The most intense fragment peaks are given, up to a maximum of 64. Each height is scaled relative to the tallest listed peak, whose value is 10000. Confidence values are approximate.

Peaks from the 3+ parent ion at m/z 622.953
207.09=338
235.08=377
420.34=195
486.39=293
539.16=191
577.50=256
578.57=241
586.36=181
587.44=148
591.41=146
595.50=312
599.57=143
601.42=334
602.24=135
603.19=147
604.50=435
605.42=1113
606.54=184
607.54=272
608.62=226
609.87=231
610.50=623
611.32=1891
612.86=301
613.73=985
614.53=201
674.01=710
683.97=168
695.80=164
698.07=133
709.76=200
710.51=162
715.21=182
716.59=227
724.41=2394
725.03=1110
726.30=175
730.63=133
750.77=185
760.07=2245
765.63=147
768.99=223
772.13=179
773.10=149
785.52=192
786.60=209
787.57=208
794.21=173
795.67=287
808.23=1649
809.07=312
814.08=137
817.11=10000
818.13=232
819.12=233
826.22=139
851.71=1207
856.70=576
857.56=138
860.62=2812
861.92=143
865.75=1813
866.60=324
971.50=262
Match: FSNATDFIWSQEEHR 99%
Share of listed intensity explained: 56% | Bonds covered: 6 of 14 | Precursor neutral mass: 1865.837 Da
Marked peaks: 971.50 = y7; 486.39 = y7 2+; 674.01 = y10 2+; 724.41 = y11 2+; 760.07 = y12 2+; 817.11 = y13 2+; 860.62 = y14 2+; 235.08 = b2; 207.09 = a2; 808.23 = y13-H2O 2+ or y13-NH3 2+; 851.71 = y14-H2O 2+ or y14-NH3 2+

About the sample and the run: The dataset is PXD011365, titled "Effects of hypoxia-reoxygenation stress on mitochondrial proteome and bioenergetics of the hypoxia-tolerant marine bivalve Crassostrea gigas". The origin of the sample is Magallana gigas. Sample details: material: gill mitochondria. The peptides result from digestion with trypsin. Fragmentation was carried out by CID. Low-resolution MS/MS; allow 0.5 m/z on fragment masses.